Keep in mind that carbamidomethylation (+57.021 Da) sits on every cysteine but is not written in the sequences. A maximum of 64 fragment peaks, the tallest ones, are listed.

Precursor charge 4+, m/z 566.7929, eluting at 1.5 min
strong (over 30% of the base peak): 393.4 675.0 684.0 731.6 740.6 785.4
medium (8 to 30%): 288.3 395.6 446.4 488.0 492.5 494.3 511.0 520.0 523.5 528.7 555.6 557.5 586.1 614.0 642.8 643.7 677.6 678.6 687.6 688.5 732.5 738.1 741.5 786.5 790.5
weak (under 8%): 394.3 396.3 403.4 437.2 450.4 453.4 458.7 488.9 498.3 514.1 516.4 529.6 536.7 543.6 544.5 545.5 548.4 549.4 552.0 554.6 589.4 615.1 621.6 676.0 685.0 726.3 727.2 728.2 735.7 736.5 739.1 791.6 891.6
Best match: IREDYLTFAEQLPGDLDIR (near certain)
Modifications: none
Calculated mass: 2263.1485 Da
Precursor error: -2.6 ppm
Explained intensity: 62%
Bonds covered: 10 of 18
Observed mass: 2263.142 Da
Annotated peaks: {"288.3": "y2 +IR", "403.4": "y3 +D", "516.4": "y4 +L", "785.4": "y7 +PGD", "393.4": "y7++", "614.0": "y11++", "687.6": "y12++ +F", "738.1": "y13++ +T", "677.6": "b5", "790.5": "b6 +L", "891.6": "b7 +T", "446.4": "b7++", "520.0": "b8++ +F", "555.6": "b9++ +A", "684.0": "b11++ +EQ", "740.6": "b12++ +L", "678.6": "y12-H2O++", "675.0": "b11-H2O++", "731.6": "b12-H2O++", "786.5": "y7 isotope", "791.6": "b6 isotope"}

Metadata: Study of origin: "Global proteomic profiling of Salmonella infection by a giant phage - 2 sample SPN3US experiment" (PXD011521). Protein cleavage by trypsin. Note that the instrument was LTQ Orbitrap Velos. Fragments were measured at unit resolution, so match them within 0.5 m/z.